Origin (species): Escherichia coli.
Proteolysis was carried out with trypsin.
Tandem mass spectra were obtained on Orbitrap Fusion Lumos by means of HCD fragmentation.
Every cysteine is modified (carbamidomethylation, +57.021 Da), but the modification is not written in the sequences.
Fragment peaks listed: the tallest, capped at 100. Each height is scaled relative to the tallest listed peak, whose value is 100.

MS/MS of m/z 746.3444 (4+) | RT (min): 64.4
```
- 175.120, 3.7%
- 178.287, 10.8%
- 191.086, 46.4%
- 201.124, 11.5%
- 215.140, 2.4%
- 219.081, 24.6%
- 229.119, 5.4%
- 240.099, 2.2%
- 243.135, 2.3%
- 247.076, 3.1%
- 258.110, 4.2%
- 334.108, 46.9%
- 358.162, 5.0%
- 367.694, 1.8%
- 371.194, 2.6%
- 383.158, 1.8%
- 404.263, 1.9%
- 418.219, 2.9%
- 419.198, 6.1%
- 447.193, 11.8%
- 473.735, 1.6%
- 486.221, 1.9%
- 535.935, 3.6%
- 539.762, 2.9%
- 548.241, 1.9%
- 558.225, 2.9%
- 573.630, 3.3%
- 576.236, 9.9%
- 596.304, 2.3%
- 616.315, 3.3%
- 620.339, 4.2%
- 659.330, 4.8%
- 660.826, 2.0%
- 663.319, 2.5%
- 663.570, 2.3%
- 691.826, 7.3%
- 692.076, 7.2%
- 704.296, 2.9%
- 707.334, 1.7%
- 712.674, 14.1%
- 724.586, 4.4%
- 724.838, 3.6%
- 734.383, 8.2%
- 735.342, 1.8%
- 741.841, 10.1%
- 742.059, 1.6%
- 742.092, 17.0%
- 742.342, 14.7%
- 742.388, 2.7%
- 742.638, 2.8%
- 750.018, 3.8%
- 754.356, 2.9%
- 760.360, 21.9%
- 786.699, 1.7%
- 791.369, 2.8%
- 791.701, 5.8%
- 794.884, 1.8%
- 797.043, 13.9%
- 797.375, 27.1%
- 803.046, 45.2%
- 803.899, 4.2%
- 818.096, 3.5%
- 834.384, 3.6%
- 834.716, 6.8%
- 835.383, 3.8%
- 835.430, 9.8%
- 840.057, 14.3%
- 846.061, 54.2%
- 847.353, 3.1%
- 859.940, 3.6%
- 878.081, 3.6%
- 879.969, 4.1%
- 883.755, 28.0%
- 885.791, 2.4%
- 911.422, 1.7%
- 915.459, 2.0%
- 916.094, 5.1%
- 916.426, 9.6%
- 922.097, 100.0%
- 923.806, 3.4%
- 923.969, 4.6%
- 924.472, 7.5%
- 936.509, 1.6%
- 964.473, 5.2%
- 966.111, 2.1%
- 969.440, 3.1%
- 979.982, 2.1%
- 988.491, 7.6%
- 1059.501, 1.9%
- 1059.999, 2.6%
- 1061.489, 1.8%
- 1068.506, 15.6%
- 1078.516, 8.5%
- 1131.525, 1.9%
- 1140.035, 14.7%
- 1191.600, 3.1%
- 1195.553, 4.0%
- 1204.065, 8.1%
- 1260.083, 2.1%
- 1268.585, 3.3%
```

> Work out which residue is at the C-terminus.
The residue is arginine (R).

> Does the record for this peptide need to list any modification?
Yes, this peptide carries methylation on E7.

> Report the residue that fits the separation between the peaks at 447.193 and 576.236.
gap=129.043; residue=glutamate (E); residue mass=129.043

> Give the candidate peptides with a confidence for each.
- SMDLEQE(me)CEQLREELNETNSETKR [fairly confident]

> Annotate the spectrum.
y22 3+ (922.10), y20 3+ (846.06), b3 (334.11), a2 (191.09), y19 3+ (803.05), y21 3+ (883.76), b2 (219.08), y18 3+ (760.36), precursor-NH3 4+ (742.09), y17 2+ (1068.51), precursor-NH3 4+ M+1 (742.34), y18 2+ (1140.04), y17 3+ (712.67), b4 (447.19), int(DL-CO) (201.12), precursor-H2O 4+ (741.84), b5 (576.24), y7 (835.43), y9 (1078.52), y6 (734.38), y19 2+ (1204.07), y16 2+ (988.49), y15 2+ M+1 (924.47), y22 4+ (691.83), y22 4+ M+1 (692.08), a4 (419.20), int(DL) (229.12), y8 (964.47), int(DLE) (358.16), y16 3+ (659.33), y15 2+ (923.97), y23 4+ (724.59), int(EQ) (258.11), y5 (620.34), y19-NH3 2+ (1195.55), y1 (175.12), y13 3+ (535.94), y14 2+ (859.94), y23 4+ M+1 (724.84), y20 2+ (1268.59), y15 3+ (616.32), y14 3+ (573.63), int(MD) (247.08), y10 (1191.60), b7 (847.35), b5-H2O (558.23), b6 (704.30), y9 2+ (539.76), y7 2+ (418.22), y17-NH3 2+ (1060.00), int(LEQ) (371.19), int(LE-CO) (215.14), int(LE) (243.14), y10 2+ (596.30), int(EQ-H2O) (240.10), y16-NH3 2+ (979.98), y20-NH3 2+ (1260.08), y15-NH3 2+ (915.46), y11 2+ (660.83), y3 (404.26), y18-NH3 2+ (1131.53), a5 (548.24), int(DLEQ) (486.22), y17-H2O 2+ (1059.50), y9-NH3 (1061.49), y13-NH3 2+ (794.88), y6 2+ (367.69), y8-H2O 2+ (473.74)